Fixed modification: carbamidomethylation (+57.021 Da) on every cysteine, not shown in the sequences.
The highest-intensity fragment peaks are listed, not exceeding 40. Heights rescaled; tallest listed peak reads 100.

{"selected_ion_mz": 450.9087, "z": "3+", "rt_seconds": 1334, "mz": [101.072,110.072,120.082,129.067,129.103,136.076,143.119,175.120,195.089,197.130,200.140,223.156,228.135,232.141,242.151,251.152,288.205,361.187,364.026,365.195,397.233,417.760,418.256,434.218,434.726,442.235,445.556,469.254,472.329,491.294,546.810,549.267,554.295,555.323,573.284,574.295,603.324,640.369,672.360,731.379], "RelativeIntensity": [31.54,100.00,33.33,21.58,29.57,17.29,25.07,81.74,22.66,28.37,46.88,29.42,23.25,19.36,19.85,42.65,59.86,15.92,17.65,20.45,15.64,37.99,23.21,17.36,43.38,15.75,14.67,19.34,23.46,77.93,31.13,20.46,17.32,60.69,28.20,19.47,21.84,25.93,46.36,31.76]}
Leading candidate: QQLLHNKQEGR, probability 90%
Monoisotopic mass: 1349.7164 Da
Precursor mass error: -9.0 ppm
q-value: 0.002
Protein match: Semenogelin-1 (SEMG1, P04279)
Position in protein: 104-114
Protein's organism: Homo sapiens
Precursor neutral mass: 1349.704 Da
Termini: one end was not made by the enzyme
Ion assignments: {"101.072": "a1+", "110.072": "Imm-H", "175.120": "y1+", "232.141": "y2+", "361.187": "y3+", "365.195": "int. LHN", "434.726": "y7++", "603.324": "b5-NH3+", "731.379": "y6+"}

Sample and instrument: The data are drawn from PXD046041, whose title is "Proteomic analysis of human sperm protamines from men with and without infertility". The sample was sourced from Homo sapiens. Sample details: material: sperm; extract: acid-extracted protamines, gel bands of protamine 1 and 2. Digestion was done with trypsin. The instrument was Orbitrap Fusion Lumos.